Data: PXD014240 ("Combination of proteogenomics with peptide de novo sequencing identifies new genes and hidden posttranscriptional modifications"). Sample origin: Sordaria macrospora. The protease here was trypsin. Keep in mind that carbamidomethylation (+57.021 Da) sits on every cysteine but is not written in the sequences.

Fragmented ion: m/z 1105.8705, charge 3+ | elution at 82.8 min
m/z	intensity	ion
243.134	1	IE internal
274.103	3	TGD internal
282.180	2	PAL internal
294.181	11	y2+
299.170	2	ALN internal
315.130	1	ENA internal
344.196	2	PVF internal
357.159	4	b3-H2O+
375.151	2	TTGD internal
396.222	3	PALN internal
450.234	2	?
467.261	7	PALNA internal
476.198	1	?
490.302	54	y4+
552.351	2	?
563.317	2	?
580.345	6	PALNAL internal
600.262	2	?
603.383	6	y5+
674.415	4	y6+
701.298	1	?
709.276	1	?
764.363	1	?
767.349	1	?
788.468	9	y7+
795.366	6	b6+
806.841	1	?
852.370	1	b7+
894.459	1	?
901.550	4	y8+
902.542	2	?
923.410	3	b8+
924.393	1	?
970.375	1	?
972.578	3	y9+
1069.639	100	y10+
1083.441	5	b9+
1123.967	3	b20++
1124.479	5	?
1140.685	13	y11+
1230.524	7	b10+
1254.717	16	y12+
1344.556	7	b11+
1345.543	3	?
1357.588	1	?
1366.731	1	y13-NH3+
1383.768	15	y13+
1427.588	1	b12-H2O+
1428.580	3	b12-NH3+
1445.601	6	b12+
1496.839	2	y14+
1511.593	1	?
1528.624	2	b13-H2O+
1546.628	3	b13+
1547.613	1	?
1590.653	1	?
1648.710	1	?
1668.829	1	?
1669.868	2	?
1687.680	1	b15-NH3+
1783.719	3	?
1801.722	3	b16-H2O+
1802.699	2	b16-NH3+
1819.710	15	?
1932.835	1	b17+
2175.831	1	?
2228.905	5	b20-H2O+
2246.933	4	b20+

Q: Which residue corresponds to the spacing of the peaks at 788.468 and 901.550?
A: The gap is 113.082, which matches leucine or isoleucine (L/I), residue mass 113.084.

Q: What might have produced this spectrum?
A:
  LTCPWHGACFNTTTGDIENAPALNALPVFK (99%)